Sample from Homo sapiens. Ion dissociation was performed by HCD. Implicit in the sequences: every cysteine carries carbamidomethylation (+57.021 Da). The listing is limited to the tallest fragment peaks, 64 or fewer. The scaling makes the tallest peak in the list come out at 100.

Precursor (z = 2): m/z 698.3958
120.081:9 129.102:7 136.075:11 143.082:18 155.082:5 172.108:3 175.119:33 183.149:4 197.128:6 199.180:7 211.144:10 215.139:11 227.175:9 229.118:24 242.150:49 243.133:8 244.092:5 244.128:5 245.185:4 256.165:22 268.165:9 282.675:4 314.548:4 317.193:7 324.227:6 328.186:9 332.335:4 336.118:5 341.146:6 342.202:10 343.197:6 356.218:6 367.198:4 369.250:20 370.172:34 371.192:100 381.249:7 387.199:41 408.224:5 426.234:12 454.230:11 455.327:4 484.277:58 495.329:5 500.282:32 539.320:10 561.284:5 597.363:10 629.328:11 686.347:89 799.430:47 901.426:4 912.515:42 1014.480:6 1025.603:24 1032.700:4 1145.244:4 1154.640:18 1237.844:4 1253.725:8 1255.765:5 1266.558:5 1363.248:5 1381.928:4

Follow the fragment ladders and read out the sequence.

A neutral mass of 1394.777 Da follows from the precursor at m/z 698.3958 with charge 2+.

Reading from the C-terminal end, the y series starts at water plus a proton (19.018):
y1 175.119: +156.101 = R
y3 387.199: +212.080 = perhaps D + P (order unknown)
y4 500.282: +113.083 = L/I
y5 629.328: +129.046 = E
y6 686.347: +57.019 = G
y7 799.430: +113.083 = L/I
y8 912.515: +113.085 = L/I
y9 1025.603: +113.088 = L/I
y10 1154.640: +129.037 = E
Remaining mass between the last y ion and MH+: 241.14 = perhaps L/I + Q (order unknown)

b-ion series, N-terminus onward, starting at 1.007 (a proton):
b ion 143.082: +142.075 = possibly A + A
b ion 242.150: +99.068 = V
b ion 371.192: +129.042 = E
b ion 484.277: +113.085 = L/I
b ion 597.363: +113.086 = L/I

The steps fix (142.075 Da)VELLLGEL(212.080 Da)R, where a mass stands for residues that they leave open. L is written for L/I.

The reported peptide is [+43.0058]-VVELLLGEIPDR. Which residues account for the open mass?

Gap 142.075 -> [+43.0058]-V (142.074)
Gap 212.080 -> PD (212.080)
Peptide mass: 1394.777 Da (calculated).

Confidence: very strong, 99%
Assignments: 143.08 is b1+, 175.12 is y1+, 183.15 is internal-IP-CO, 199.18 is internal-LL-CO, 211.14 is internal-IP, 215.14 is internal-EL-CO, 227.18 is internal-LL, 229.12 is internal-VE, 242.15 is b2+, 243.13 is internal-EL, 342.20 is internal-VEL, 343.20 is a3+, 356.22 is internal-ELL, 370.17 is y3-NH3+, 371.19 is b3+, 387.20 is y3+, 484.28 is b4+, 500.28 is y4+, 597.36 is b5+, 629.33 is y5+, 686.35 is y6+, 799.43 is y7+, 912.52 is y8+, 1025.60 is y9+, 1154.64 is y10+